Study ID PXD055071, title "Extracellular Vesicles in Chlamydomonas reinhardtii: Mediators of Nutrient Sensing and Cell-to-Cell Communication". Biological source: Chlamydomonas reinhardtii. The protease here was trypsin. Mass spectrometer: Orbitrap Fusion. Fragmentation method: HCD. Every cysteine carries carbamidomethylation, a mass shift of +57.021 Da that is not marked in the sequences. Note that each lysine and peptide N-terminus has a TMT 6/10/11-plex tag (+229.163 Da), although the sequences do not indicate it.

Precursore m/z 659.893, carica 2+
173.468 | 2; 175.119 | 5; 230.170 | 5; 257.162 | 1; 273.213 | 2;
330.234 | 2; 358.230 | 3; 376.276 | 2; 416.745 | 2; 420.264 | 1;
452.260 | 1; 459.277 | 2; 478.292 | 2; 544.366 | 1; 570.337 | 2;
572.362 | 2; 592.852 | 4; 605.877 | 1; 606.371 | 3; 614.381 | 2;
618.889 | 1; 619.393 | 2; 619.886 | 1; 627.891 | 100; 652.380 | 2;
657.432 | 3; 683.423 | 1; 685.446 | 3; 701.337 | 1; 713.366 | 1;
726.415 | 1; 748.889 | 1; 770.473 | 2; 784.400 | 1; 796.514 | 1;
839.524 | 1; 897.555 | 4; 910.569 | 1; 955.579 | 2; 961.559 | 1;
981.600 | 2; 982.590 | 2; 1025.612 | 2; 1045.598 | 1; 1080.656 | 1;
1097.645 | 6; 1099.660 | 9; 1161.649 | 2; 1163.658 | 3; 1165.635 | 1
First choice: QTLLM(ox)AAAVR (0.90)
PTMs: oxidation on M5 | Elemental formula: C54[13C]4H104N15[15N]O16S | Theoretical neutral mass: 1317.7641 Da | Cleavages seen: 6 of 9 | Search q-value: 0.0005 | Precursor neutral mass: 1317.771 Da | Residues whose order the peaks leave open: M5-A8
Fragment annotation: 175.119 = y1; 961.559 = y9; 358.230 = b1; 459.277 = b2; 572.362 = b3; 685.446 = b4; 1045.598 = b8; 257.162 = y2-NH3; 570.337 = y6-CH4SO; 683.423 = y7-CH4SO; 897.555 = y9-CH4SO; 839.524 = b6-CH4SO; 981.600 = b8-CH4SO; 330.234 = a1; 544.366 = a3; 627.891 = p-CH4SO²⁺; 230.170 = whole tag